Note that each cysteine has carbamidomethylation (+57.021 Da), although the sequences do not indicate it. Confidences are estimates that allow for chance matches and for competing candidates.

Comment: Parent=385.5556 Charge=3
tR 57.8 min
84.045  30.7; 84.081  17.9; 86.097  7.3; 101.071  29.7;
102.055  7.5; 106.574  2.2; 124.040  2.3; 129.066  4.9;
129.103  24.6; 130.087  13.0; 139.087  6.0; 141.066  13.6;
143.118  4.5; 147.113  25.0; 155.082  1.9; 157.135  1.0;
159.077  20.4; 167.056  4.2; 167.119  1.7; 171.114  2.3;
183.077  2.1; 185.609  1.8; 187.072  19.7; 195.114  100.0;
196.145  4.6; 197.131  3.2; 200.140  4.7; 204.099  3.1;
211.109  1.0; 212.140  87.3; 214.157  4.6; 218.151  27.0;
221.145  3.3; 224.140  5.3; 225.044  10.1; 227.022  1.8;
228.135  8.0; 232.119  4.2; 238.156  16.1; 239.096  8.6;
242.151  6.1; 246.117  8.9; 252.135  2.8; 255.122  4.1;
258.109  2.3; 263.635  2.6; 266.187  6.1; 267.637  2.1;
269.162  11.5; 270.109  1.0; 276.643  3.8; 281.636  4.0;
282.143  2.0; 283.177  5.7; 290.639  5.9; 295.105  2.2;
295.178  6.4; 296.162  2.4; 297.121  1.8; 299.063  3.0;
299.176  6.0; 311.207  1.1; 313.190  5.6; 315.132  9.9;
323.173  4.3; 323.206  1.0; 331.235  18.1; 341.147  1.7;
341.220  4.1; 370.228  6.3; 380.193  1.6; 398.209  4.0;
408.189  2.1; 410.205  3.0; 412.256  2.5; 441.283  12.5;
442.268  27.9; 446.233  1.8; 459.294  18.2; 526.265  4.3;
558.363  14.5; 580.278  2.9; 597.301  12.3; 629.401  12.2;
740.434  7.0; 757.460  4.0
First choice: EWIAPVQLAK 95%
PTMs: none; Formula: C55H87N13O14; Monoisotopic mass: 1153.6495 Da; Error: -4.0 ppm; Source protein: SH3 domain-containing GRB2-like protein (dnbp-1, G5ECK4); Residues: 389-398; Order not fixed by the main ion series: E1-P5
Fragment ions:
84.045 Imm-E-H2O
84.081 Imm-K-NH3
86.097 Imm-L/I
101.071 Imm-Q
102.055 a1
129.103 y1-H2O
130.087 y1-NH3
147.113 y1
200.140 y2-H2O
218.151 y2
313.190 int QLA
331.235 y3
341.220 int VQL
412.256 int VQLA
441.283 y4-H2O
442.268 y4-NH3
459.294 y4
558.363 y5
597.301 b5

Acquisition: The sample material stems from Caenorhabditis elegans. Conditions of this sample: material: whole animals, neuronal proteins labelled by TurboID; genotype: pan-neuronal pkc-1(A160E) gain of function; pan-neuronal TurboID; time: young adult; extract: streptavidin-enriched proteins, phosphopeptides. Proteins were digested with trypsin. Setup: Q Exactive HF, HCD.